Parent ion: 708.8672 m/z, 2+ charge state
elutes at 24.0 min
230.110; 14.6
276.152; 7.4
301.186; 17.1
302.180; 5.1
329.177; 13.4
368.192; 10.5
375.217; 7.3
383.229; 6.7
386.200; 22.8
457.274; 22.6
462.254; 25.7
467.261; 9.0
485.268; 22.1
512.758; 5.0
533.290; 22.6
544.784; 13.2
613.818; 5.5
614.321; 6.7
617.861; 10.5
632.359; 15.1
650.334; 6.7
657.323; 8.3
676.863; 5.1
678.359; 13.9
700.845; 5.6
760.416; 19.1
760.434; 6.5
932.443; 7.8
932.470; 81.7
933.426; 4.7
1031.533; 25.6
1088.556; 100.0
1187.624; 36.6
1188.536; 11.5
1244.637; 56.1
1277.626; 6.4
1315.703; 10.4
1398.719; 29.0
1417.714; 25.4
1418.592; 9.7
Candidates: {"TAGVGVGDQVASVEK": 0.99}
Modified residues: none | Formula: C59H101N17O23 | Calculated monoisotopic mass: 1415.7256 Da | Matched intensity: 78% | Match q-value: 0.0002 | Source protein: Polar localization protein TipN (tipN, A0A0H3C899) | Residues: 376-390 | Peptide ends: one end was not made by the enzyme | Residues whose order the peaks leave open: G7-D8, E14-K15
Peak labels:
230.110; 14.6 (b3)
276.152; 7.4 (y2)
301.186; 17.1 (a4)
302.180; 5.1 (unassigned)
329.177; 13.4 (b4)
368.192; 10.5 (b5-H2O)
375.217; 7.3 (y3)
383.229; 6.7 (unassigned)
386.200; 22.8 (b5)
457.274; 22.6 (a6)
462.254; 25.7 (y4)
467.261; 9.0 (b6-H2O)
485.268; 22.1 (b6)
512.758; 5.0 (unassigned)
533.290; 22.6 (y5)
544.784; 13.2 (y11²⁺)
613.818; 5.5 (y13-H2O²⁺)
614.321; 6.7 (y13-NH3²⁺)
617.861; 10.5 (unassigned)
632.359; 15.1 (y6)
650.334; 6.7 (unassigned)
657.323; 8.3 (b8)
676.863; 5.1 (unassigned)
678.359; 13.9 (unassigned)
700.845; 5.6 (unassigned)
760.416; 19.1 (y7)
760.434; 6.5 (unassigned)
932.443; 7.8 (unassigned)
932.470; 81.7 (y9)
933.426; 4.7 (unassigned)
1031.533; 25.6 (y10)
1088.556; 100.0 (y11)
1187.624; 36.6 (y12)
1188.536; 11.5 (unassigned)
1244.637; 56.1 (y13)
1277.626; 6.4 (unassigned)
1315.703; 10.4 (y14)
1398.719; 29.0 (unassigned)
1417.714; 25.4 (unassigned)
1418.592; 9.7 (unassigned)

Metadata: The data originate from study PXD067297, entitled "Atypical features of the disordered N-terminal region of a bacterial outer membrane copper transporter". Organism(s): Caulobacter vibrioides NA1000. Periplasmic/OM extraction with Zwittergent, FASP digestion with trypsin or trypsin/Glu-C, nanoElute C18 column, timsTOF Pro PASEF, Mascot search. Enzyme: trypsin. Instrument: timsTOF Pro.